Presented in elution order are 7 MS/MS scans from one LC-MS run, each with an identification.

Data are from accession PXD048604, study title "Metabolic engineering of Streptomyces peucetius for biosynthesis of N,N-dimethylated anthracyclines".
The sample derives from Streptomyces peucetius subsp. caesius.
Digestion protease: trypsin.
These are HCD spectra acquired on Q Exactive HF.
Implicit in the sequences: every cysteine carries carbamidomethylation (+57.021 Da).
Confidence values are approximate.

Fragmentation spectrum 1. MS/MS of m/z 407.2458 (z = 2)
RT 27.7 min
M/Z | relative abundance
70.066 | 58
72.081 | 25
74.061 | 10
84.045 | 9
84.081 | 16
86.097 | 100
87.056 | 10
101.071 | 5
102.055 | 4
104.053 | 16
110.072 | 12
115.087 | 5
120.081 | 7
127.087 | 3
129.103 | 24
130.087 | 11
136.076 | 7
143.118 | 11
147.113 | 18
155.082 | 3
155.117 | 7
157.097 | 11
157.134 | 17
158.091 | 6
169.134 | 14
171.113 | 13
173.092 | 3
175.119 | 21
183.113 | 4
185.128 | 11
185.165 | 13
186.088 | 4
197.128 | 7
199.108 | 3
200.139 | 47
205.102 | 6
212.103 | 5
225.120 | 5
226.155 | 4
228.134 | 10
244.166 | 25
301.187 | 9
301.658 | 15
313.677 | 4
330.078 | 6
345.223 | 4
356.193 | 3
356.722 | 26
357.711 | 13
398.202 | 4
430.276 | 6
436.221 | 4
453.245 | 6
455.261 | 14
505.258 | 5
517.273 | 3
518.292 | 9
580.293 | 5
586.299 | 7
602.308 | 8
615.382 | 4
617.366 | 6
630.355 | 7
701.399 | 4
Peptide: VPVETLR, probability 95%
Theoretical neutral mass: 812.4756 Da; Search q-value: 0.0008; Residues the ladder does not order: E4-L6
Fragment assignments: 70.07 -> immonium P; 72.08 -> immonium V; 74.06 -> immonium T; 84.05 -> immonium E-18; 86.10 -> immonium L/I; 102.06 -> immonium E; 158.09 -> y1-17; 169.13 -> a2; 175.12 -> y1; 197.13 -> b2; 357.71 -> y6^2; 518.29 -> y4; 617.37 -> y5

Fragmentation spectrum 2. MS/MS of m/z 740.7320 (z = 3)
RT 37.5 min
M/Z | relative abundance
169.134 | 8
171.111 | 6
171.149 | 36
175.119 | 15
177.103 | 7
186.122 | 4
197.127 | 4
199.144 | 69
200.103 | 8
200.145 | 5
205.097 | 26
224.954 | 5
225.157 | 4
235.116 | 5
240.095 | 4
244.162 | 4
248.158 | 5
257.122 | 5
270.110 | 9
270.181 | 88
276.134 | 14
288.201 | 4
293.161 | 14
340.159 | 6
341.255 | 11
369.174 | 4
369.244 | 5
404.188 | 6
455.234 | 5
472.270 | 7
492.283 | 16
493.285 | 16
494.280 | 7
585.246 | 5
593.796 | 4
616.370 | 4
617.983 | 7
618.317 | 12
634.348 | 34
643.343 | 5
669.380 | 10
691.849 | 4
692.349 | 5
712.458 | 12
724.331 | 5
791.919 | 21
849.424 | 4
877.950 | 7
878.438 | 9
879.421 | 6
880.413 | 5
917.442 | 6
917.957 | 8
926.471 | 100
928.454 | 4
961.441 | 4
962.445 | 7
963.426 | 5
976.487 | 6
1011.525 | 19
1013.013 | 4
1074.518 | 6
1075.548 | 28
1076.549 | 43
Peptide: VVAVPGDVTDAGHRTELVASAR, probability 90%
Theoretical neutral mass: 2219.1658 Da; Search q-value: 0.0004; Residues the ladder does not order: G6-D7, V8-D10, A11-A21
Fragment assignments: 169.13 -> int. VP-28; 171.11 -> int. VA; 171.15 -> a2; 175.12 -> y1; 197.13 -> int. VP; 199.14 -> b2; 270.11 -> int. PGD; 270.18 -> b3; 369.17 -> int. VPGD; 634.35 -> y12^2; 791.92 -> y15^2; 877.95 -> y17^2; 917.96 -> y18-17^2; 926.47 -> y18^2; 1011.53 -> y20^2

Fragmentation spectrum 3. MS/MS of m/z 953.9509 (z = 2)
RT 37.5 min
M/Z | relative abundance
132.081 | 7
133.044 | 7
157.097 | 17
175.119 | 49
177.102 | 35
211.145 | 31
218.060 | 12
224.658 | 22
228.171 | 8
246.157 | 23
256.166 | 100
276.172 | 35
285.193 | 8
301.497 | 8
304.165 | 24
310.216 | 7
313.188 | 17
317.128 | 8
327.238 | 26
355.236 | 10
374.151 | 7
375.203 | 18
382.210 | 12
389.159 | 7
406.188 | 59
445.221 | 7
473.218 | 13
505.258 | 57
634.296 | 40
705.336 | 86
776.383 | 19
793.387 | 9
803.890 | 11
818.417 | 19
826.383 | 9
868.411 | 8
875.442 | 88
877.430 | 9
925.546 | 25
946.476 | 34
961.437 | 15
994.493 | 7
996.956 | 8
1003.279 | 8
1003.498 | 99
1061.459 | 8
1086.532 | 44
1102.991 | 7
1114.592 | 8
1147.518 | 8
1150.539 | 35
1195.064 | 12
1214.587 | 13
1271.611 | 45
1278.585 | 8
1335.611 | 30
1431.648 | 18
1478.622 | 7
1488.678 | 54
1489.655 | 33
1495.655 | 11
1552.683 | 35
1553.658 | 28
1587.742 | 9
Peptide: VGVVGCGQM(+15.99)GAGIAEVCAR, probability 99%
Theoretical neutral mass: 1905.8859 Da; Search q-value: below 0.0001; Residues the ladder does not order: V1-G2
Fragment assignments: 133.04 -> immonium C(cam); 157.10 -> b2; 175.12 -> y1; 218.06 -> int. GC; 228.17 -> a3; 246.16 -> y2; 256.17 -> b3; 313.19 -> int. GVVG; 317.13 -> int. VGC; 327.24 -> a4; 355.24 -> b4; 374.15 -> int. VGCG; 389.16 -> y3-17; 406.19 -> y3; 505.26 -> y4; 634.30 -> y5; 705.34 -> y6; 818.42 -> y7; 826.38 -> y16^2; 875.44 -> y8; 946.48 -> y9; 961.44 -> b10; 1003.50 -> y10; 1086.53 -> y11-64; 1150.54 -> y11; 1271.61 -> y13-64; 1278.59 -> y12; 1335.61 -> y13; 1431.65 -> y14-64; 1478.62 -> y14-17; 1488.68 -> y15-64; 1495.66 -> y14; 1552.68 -> y15; 1587.74 -> y16-64

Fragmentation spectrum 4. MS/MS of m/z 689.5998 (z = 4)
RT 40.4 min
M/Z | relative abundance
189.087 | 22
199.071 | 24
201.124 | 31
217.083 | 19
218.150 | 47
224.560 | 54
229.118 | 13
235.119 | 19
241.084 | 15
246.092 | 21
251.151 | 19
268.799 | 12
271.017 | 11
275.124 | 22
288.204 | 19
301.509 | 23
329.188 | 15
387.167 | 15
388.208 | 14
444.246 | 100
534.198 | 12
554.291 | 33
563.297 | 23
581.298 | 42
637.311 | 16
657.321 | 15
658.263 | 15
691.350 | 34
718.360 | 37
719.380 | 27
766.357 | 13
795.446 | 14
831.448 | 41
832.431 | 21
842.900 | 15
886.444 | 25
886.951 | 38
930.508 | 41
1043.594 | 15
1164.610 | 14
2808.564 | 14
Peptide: LSEEFQLHPEQSTDAIVIHHPEAK, probability 90%
Theoretical neutral mass: 2754.3613 Da; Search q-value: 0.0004; Residues the ladder does not order: L1-S2, E3-H8, P9-A15, P21-E22, A23-K24
Fragment assignments: 189.09 -> int. ST; 199.07 -> int. SE-18; 201.12 -> b2; 217.08 -> int. SE; 218.15 -> y2; 235.12 -> int. HP; 251.15 -> int. LH; 275.12 -> int. HH; 329.19 -> y3-18; 388.21 -> int. IHH; 444.25 -> y4; 563.30 -> y5-18; 581.30 -> y5; 658.26 -> int. PEQSTD; 718.36 -> y6; 831.45 -> y7; 886.44 -> y16^2; 886.95 -> y16^2+i; 930.51 -> y8; 1043.59 -> y9

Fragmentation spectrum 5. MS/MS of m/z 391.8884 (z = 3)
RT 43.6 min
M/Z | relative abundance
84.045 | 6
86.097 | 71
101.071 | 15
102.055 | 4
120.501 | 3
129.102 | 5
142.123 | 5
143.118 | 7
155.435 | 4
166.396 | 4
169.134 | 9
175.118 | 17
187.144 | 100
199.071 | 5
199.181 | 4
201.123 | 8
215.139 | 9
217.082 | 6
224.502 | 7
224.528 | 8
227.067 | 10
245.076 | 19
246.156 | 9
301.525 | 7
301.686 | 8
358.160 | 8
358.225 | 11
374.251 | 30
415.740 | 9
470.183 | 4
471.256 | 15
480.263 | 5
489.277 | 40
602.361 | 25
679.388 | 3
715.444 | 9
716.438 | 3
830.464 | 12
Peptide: TIEDLLDKAR, probability 99%
Theoretical neutral mass: 1172.6401 Da; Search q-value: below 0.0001; Residues the ladder does not order: T1-I2
Fragment assignments: 84.05 -> immonium E-18; 86.10 -> immonium L/I; 102.06 -> immonium E; 175.12 -> y1; 187.14 -> a2; 215.14 -> b2; 217.08 -> int. ED-28; 227.07 -> int. ED-18; 245.08 -> int. ED; 246.16 -> y2; 301.69 -> y5^2; 358.16 -> int. IED; 358.23 -> y6^2; 374.25 -> y3; 415.74 -> y7^2; 471.26 -> y8-18^2; 480.26 -> y8^2; 489.28 -> y4; 602.36 -> y5; 715.44 -> y6; 830.46 -> y7

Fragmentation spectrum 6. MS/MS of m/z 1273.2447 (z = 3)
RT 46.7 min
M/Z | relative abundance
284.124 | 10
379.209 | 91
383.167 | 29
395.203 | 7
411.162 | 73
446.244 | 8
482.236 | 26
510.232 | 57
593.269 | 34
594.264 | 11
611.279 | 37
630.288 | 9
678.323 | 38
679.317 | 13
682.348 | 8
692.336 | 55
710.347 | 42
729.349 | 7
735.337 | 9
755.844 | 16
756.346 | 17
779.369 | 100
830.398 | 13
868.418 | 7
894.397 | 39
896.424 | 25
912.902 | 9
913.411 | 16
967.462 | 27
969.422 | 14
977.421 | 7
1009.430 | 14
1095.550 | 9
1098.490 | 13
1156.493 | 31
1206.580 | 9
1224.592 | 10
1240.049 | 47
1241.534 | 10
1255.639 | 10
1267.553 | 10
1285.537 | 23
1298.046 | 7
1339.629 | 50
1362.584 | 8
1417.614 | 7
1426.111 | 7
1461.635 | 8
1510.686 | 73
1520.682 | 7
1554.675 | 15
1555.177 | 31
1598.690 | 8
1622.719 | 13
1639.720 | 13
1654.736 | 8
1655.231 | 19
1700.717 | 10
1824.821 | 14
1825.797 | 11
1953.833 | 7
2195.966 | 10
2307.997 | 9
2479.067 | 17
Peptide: DTGHVTVWAKEDPADLEEGQEPKEFDDTPSDFGR, probability 99%
Theoretical neutral mass: 3816.7027 Da; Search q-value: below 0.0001; Residues the ladder does not order: D1-H4, P13-D15, G19-Q20, P22-K23, P29-D31, F32-R34
Fragment assignments: 284.12 -> int. DPA; 379.21 -> y3; 383.17 -> a4; 395.20 -> int. TGHV; 411.16 -> b4; 482.24 -> a5; 510.23 -> b5; 593.27 -> b6-18; 611.28 -> b6; 678.32 -> y6; 682.35 -> a7; 692.34 -> b7-18; 710.35 -> b7; 755.84 -> y13^2; 756.35 -> y13^2+i; 779.37 -> y7; 868.42 -> b16^2; 894.40 -> y8; 896.42 -> b8; 912.90 -> y16^2; 913.41 -> y16^2+i; 967.46 -> b9; 977.42 -> y17^2; 1009.43 -> y9; 1095.55 -> b10; 1098.49 -> y19^2; 1156.49 -> y10; 1206.58 -> b11-18; 1224.59 -> b11; 1240.05 -> y22^2; 1267.55 -> parent-17^3; 1285.54 -> y11; 1339.63 -> b12; 1417.61 -> y25-17^2; 1426.11 -> y25^2; 1461.64 -> y26^2; 1510.69 -> y13; 1554.68 -> y27^2; 1555.18 -> y27^2+i; 1622.72 -> b15; 1639.72 -> y14; 1654.74 -> y29^2; 1655.23 -> y29^2+i; 1824.82 -> y16; 1953.83 -> y17; 2195.97 -> y19; 2308.00 -> b21; 2479.07 -> y22

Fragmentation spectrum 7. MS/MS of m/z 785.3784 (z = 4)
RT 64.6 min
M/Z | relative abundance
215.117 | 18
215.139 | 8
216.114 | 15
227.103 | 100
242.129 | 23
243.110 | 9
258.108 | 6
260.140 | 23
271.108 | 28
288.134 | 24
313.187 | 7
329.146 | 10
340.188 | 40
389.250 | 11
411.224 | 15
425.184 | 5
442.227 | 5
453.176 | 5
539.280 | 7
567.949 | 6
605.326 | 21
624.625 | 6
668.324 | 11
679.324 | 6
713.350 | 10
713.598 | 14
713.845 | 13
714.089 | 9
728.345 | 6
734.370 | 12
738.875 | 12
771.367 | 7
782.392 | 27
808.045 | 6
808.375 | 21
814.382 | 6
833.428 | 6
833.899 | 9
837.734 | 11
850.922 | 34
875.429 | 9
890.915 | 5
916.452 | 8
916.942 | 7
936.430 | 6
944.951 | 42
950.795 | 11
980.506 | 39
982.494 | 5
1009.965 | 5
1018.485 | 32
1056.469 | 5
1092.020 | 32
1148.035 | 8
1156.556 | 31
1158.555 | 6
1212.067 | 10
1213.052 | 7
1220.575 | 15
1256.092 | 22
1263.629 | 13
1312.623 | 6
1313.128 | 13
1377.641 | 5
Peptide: WTPELAQEFFGMHSGRPADFVESELTR as its M+1 isotope, probability 90%
Theoretical neutral mass: 3136.4713 Da; Residues the ladder does not order: W1-T2, P3-E4, G15-R16, P17-D19, S23-E24, L25-R27
Fragment assignments: 215.14 -> int. LT; 227.10 -> int. PE; 258.11 -> int. QE; 260.14 -> a2; 288.13 -> b2; 313.19 -> int. LAQ; 329.15 -> int. AQE; 340.19 -> int. PEL; 389.25 -> y3; 411.22 -> int. PELA; 442.23 -> int. ELAQ; 539.28 -> int. PELAQ; 605.33 -> y5; 668.32 -> int. PELAQE; 679.32 -> y18^3; 728.35 -> y19^3; 734.37 -> y6; 738.88 -> y13^2; 771.37 -> y20^3; 782.39 -> y14^2; 833.43 -> y7; 837.73 -> y22^3; 850.92 -> y15^2; 875.43 -> y23^3; 916.45 -> y16^2; 936.43 -> y17-17^2; 944.95 -> y17^2; 950.80 -> y25^3; 980.51 -> y8; 1009.97 -> y18-17^2; 1018.49 -> y18^2; 1092.02 -> y19^2; 1148.04 -> y20-17^2; 1156.56 -> y20^2; 1212.07 -> y21-17^2; 1220.58 -> y21^2; 1256.09 -> y22^2; 1263.63 -> y11; 1312.62 -> y23^2; 1313.13 -> y23^2+i